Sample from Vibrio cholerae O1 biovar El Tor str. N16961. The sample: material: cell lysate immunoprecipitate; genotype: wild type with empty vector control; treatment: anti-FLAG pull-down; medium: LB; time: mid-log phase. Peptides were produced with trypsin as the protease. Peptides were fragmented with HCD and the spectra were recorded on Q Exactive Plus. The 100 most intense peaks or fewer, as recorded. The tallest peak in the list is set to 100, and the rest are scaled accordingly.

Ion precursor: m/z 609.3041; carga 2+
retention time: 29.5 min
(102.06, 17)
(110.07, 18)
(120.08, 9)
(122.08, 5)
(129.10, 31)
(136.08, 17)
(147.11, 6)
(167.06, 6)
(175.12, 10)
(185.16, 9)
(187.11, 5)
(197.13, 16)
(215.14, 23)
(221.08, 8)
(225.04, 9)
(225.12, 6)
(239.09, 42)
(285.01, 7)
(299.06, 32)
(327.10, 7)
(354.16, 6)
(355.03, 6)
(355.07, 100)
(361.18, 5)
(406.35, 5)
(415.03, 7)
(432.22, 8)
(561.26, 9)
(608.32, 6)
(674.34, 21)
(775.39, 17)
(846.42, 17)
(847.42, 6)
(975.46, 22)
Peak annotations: 175.12 y1 +R, 361.18 y3 +AD, 432.22 y4 +A, 561.26 y5 +E, 674.34 y6 +L, 775.39 y7 +T, 846.42 y8 +A, 975.46 y9 +E, 225.12 b2-H2O, 354.16 b3-H2O, 102.06 a1, 215.14 a2, 847.42 y8 M+1
First choice: EIEATLEAADR
Est. probability: 0.99
Other candidates: n/a
Molecular formula: C50H84N14O21 | Precursor mass error: +0.1 ppm | Bond coverage: 8 of 10 | Species: Vibrio cholerae | Neutral mass: 1216.594 Da | Order not fixed by the main ion series: E1-I2, A9-D10